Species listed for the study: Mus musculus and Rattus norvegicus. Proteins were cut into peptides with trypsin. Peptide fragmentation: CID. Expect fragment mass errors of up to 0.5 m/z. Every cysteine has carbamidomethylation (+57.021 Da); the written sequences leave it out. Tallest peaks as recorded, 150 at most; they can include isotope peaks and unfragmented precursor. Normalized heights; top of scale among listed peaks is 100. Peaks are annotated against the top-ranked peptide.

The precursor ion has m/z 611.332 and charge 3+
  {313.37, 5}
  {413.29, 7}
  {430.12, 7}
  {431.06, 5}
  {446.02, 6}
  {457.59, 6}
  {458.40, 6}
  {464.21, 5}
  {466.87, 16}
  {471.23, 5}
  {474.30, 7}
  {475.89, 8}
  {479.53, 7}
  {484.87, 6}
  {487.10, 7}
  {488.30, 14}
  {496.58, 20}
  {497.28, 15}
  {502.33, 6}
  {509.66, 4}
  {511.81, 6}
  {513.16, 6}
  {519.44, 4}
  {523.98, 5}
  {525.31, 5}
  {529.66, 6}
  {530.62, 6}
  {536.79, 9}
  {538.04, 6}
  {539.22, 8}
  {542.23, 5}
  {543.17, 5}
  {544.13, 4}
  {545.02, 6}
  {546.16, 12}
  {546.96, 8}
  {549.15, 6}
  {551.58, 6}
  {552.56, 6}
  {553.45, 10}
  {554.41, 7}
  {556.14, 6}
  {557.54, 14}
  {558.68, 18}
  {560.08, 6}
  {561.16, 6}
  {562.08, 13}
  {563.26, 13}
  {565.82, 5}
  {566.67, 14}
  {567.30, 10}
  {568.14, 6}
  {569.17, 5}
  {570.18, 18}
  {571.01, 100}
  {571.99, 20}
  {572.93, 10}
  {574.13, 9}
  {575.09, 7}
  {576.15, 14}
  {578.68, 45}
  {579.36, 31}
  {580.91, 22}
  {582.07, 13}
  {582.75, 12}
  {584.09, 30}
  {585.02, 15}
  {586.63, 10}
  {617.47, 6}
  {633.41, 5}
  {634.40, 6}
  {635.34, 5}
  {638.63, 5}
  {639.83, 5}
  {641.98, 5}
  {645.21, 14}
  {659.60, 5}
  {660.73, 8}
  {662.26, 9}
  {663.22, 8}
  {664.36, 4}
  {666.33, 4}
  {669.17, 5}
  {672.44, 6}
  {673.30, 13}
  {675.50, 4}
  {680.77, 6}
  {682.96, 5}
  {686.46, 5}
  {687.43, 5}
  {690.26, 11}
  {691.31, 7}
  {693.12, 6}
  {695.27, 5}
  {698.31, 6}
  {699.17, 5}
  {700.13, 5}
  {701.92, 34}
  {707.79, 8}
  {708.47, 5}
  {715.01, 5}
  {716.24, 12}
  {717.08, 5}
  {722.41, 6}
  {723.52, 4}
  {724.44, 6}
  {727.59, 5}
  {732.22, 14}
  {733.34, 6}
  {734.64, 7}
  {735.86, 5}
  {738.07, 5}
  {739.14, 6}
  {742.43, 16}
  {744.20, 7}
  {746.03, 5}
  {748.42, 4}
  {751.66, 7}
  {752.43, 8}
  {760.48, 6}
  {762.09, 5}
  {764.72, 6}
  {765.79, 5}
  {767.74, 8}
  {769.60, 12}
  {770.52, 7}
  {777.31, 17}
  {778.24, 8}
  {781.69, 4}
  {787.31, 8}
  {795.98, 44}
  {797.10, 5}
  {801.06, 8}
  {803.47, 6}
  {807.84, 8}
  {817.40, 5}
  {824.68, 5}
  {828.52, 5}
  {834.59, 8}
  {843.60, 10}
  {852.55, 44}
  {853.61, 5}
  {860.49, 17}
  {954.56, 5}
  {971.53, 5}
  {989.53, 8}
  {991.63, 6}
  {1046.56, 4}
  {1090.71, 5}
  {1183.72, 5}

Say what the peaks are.
y6 (645.21); y7 (716.24); y8 (803.47); y9 (860.49); y10 (989.53); y14(2+) (701.92); y15(2+) (752.43); y16(2+) (795.98); y17(2+) (852.55); b7 (742.43); b11(2+) (558.68); b14(2+) (707.79); y5 or y11(2+) (546.16); y7 M+1 (717.08)

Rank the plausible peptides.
{"KLSTPSKTEGSAVQAEAK": 0.99}

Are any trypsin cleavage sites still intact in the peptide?
Cleavage was missed after K1 and K7, for a total of 2.

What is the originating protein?
Arf-GAP with GTPase, ANK repeat and PH domain-containing protein 2 (Agap2, Q3UHD9, Mus musculus), residues 831 to 848 (shared; other genes: 1).

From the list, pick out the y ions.
y6, y7, y8, y9, y10, y14, y15, y16 and y17.

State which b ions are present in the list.
b7, b11 and b14.